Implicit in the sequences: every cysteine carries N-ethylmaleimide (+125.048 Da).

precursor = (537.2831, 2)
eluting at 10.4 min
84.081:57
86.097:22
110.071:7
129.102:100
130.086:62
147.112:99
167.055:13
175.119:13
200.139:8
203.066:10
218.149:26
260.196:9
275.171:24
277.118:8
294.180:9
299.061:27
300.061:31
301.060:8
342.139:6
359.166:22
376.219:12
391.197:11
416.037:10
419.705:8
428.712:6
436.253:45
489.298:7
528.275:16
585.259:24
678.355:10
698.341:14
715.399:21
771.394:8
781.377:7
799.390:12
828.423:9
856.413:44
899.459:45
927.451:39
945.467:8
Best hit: SDRPELTGAK (near certain, 99%)
Modified residues: none; Precursor error: +0.3 ppm; Share of listed intensity explained: 83%; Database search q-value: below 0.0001; Protein match: Electron transfer flavoprotein subunit alpha, mitochondrial (Etfa, P13803); Organism: Rattus norvegicus; Precursor neutral mass: 1072.552 Da
Peak labels: 84.081 is imm K-NH3 | 86.097 is imm L/I | 129.102 is y1-H2O | 130.086 is y1-NH3 | 147.112 is y1 | 200.139 is y2-H2O | 203.066 is b2 | 218.149 is y2 | 275.171 is y3 | 342.139 is b3-NH3 | 359.166 is b3 | 376.219 is y4 | 391.197 is b7-H2O^2+ | 419.705 is b8-H2O^2+ | 428.712 is b8^2+ | 436.253 is y8^2+ | 489.298 is y5 | 528.275 is parent-H2O^2+ | 585.259 is b5 | 698.341 is b6 | 715.399 is y7 | 771.394 is a7 | 781.377 is b7-H2O | 799.390 is b7 | 828.423 is a8 | 856.413 is b8 | 899.459 is a9 | 927.451 is b9

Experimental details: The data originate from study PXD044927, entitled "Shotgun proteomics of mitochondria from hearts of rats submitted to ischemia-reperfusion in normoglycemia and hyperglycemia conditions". The biological source of the sample is Rattus norvegicus. Proteins were digested with trypsin. MS used: Q Exactive HF.